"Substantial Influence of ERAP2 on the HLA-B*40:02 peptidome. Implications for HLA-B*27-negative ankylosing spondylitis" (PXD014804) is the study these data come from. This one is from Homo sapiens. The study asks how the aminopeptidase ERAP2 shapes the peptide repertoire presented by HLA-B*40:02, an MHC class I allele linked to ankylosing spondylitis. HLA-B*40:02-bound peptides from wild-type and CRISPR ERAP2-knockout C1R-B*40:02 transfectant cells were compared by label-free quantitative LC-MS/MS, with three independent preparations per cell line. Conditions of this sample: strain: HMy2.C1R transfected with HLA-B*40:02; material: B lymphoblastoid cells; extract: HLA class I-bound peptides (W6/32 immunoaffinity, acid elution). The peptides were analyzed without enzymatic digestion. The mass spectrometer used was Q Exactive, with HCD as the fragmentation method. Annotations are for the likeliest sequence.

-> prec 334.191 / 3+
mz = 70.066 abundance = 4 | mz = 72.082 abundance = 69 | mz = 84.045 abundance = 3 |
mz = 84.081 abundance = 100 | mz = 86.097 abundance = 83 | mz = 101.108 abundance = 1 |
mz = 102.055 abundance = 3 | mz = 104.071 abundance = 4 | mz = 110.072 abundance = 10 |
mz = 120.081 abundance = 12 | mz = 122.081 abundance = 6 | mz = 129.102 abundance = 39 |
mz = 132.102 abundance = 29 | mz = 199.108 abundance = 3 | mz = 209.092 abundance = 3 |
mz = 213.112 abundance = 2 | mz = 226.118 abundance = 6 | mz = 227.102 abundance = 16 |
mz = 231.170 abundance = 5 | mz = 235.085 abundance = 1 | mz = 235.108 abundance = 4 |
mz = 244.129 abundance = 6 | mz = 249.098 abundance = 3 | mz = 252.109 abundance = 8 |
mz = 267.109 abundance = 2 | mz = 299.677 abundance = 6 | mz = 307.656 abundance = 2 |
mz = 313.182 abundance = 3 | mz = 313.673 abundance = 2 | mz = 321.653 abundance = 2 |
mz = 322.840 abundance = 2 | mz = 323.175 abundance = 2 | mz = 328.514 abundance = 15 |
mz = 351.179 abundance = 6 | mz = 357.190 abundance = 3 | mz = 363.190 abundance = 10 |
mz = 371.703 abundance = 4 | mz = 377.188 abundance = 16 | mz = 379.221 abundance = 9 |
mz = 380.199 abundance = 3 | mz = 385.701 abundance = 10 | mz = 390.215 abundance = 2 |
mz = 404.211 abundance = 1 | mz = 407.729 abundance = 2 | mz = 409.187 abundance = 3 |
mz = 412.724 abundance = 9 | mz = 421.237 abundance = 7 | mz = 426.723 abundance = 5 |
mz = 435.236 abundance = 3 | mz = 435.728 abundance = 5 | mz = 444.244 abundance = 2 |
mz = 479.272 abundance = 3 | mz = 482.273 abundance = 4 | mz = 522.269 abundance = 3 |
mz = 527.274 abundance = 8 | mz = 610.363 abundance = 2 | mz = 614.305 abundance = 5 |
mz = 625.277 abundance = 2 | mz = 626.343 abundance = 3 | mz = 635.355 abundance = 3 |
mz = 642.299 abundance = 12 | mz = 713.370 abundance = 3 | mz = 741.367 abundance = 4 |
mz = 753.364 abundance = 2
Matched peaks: 72.082 immonium V, 84.081 immonium K-NH3, 86.097 immonium L/I, 101.108 a1, 110.072 immonium H, 120.081 immonium F, 132.102 y1, 226.118 b2-H2O, 227.102 b2-NH3, 231.170 y2, 244.129 b2, 252.109 internal NH, 328.514 p-NH3 3+, 351.179 internal NHV, 377.188 b6-NH3 2+, 379.221 y6 2+, 385.701 b6 2+, 390.215 internal FKN, 426.723 b7-NH3 2+, 435.236 b7 2+, 479.272 internal KNHV, 482.273 y4, 527.274 internal FKNH, 610.363 y5, 753.364 b6-NH3
Sequences that fit:
1. KDFKNHVI, secure
Mods: none | Molecular formula: C46H73N13O12 | Monoisotopic mass: 999.5502 Da | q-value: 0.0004